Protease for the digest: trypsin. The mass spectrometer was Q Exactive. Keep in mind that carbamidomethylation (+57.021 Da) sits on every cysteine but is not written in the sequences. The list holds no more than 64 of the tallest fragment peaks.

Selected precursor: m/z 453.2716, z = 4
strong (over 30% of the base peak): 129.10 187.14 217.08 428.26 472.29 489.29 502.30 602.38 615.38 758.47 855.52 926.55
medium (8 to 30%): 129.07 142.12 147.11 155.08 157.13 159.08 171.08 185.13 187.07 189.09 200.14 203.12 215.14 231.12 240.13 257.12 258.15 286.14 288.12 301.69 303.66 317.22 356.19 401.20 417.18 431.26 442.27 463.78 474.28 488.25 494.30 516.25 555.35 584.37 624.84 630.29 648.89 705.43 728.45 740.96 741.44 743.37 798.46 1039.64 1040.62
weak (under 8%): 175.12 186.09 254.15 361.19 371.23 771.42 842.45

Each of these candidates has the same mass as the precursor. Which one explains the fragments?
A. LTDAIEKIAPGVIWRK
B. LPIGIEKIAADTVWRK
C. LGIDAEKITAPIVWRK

A, sequence LTDAIEKIAPGVIWRK.

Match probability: 99%
Fragment annotation: 855.52 y7+, 129.10 y1-H2O+, 489.29 y3+, 602.38 y4+, 428.26 y7++, 217.08 int. TD, 926.55 y8+, 758.47 y6+, 187.14 a2+, 740.96 y13++, 288.12 int. TDA, 240.13 int. EK-H2O, 648.89 y11++, 741.44 y6-NH3+, 1039.64 y9+, 157.13 int. AI-CO, 189.09 int. TD-CO, 301.69 y4++, 584.37 y10++, 705.43 y12++, 147.11 y1+, 258.15 int. EK, 798.46 y14++, 159.08 int. DA-CO, 215.14 b2+, 463.78 y8++, 494.30 y13+++, 155.08 int. PG, 401.20 b4+, 185.13 int. AI, 442.27 int. AIEK, 187.07 int. DA, 254.15 int. PGV, 771.42 b7+, 371.23 y6-NH3++